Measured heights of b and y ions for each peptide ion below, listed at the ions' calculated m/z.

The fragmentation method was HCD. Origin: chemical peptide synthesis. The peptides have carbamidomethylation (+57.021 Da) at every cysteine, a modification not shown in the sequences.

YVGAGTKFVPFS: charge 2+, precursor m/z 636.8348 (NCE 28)
    106.050  43 [y1]
    253.118  115 [y2]
    263.139  646 [b2]
    320.160  251 [b3]
    350.171  1000 [y3]
    391.198  61 [b4]
    412.719  9 [b8++]
    413.229  2 [y7++]
    449.239  43 [y4]
    462.253  18 [b9++]
    505.769  3 [y10++]
    510.779  83 [b10++]
    549.267  15 [b6]
    555.303  6 [y11++]
    584.313  11 [b11++]
    596.308  3 [y5]
    677.362  23 [b7]
    724.403  23 [y6]
    824.430  87 [b8]
    825.451  42 [y7]
    882.472  97 [y8]
    923.499  451 [b9]
    953.509  29 [y9]
    1010.531  485 [y10]
    1020.551  6 [b10]
    1109.599  25 [y11]
    1167.620  14 [b11]

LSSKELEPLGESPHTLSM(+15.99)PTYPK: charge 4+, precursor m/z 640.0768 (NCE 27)
    147.113  32 [y1]
    201.123  203 [b2]
    244.166  280 [y2]
    303.168  27 [y5++]
    329.692  18 [b6++]
    394.213  164 [b7++]
    407.229  40 [y3]
    416.250  13 [b4]
    442.740  357 [b8++]
    499.282  34 [b9++]
    527.793  19 [b10++]
    545.293  103 [b5]
    590.963  979 [y16+++]
    595.797  59 [y10++]
    605.329  145 [y5]
    633.977  21 [y17+++]
    635.830  69 [b12++]
    644.324  155 [y11++]
    658.377  167 [b6]
    684.356  82 [b13++]
    687.840  122 [y12++]
    752.361  111 [y13++]
    752.365  111 [y6]
    757.384  36 [y20+++]
    780.872  1000 [y14++]
    786.395  110 [y21+++]
    787.420  792 [b7]
    803.410  34 [b15++]
    804.398  25 [b22+++]
    815.405  202 [y22+++]
    837.414  251 [y15++]
    839.397  92 [y7]
    885.940  527 [y16++]
    952.481  46 [y8]
    1053.529  60 [y9]
    1071.525  27 [y19++]
    1287.640  34 [y11]

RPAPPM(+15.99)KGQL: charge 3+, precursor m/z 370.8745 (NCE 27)
    132.102  78 [y1]
    211.629  49 [b4++]
    254.161  207 [b2]
    260.156  18 [b5++]
    260.160  18 [y2]
    325.198  1000 [b3]
    345.186  27 [y6++]
    393.713  64 [y7++]
    422.251  41 [b4]
    426.231  21 [b8++]
    445.277  60 [y4]
    490.261  38 [b9++]
    592.312  41 [y5]
    666.339  38 [b6]
    689.365  225 [y6]

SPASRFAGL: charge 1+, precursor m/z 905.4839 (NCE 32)
    185.092  180 [b2]
    256.129  393 [b3]
    343.161  281 [b4]
    499.262  1000 [b5]
    563.330  174 [y5]
    646.331  192 [b6]
    650.362  160 [y6]
    717.368  123 [b7]
    721.399  187 [y7]
    774.389  319 [b8]
    818.452  173 [y8]

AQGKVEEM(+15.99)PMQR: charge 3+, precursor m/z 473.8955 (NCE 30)
    175.119  85 [y1]
    200.103  194 [b2]
    257.124  9 [b3]
    266.139  146 [y4++]
    303.178  70 [y2]
    339.657  27 [y5++]
    371.690  25 [b7++]
    434.218  93 [y3]
    445.208  9 [b8++]
    484.288  9 [b5]
    531.271  1000 [y4]
    582.281  47 [y9++]
    610.792  427 [y10++]
    613.330  27 [b6]
    674.821  25 [y11++]
    678.306  88 [y5]
    742.373  108 [b7]
    807.349  82 [y6]
    889.408  21 [b8]
    936.391  152 [y7]
    1035.460  101 [y8]

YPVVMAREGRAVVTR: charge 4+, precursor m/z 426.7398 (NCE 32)
    175.119  98 [y1]
    261.123  20 [b2]
    276.167  10 [y2]
    372.220  8 [y10+++]
    375.235  20 [y3]
    379.735  216 [y7++]
    415.900  60 [y11+++]
    444.257  23 [y8++]
    448.922  448 [y12+++]
    474.303  16 [y4]
    481.945  764 [y13+++]
    514.296  1000 [y14+++]
    545.341  38 [y5]
    557.826  14 [y10++]
    615.824  20 [b11++]
    623.346  29 [y11++]
    665.358  40 [b12++]
    672.880  51 [y12++]
    714.893  16 [b13++]
    722.414  17 [y13++]

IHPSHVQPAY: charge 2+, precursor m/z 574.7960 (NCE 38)
    182.081  112 [y1]
    251.150  1000 [b2]
    253.118  197 [y2]
    286.651  47 [b5++]
    336.185  20 [b6++]
    348.203  12 [b3]
    350.171  389 [y3]
    400.214  166 [b7++]
    435.235  23 [b4]
    448.741  11 [b8++]
    478.230  41 [y4]
    484.259  4 [b9++]
    572.294  105 [b5]
    671.362  122 [b6]
    714.357  21 [y6]
    799.421  96 [b7]
    801.389  6 [y7]
    898.442  70 [y8]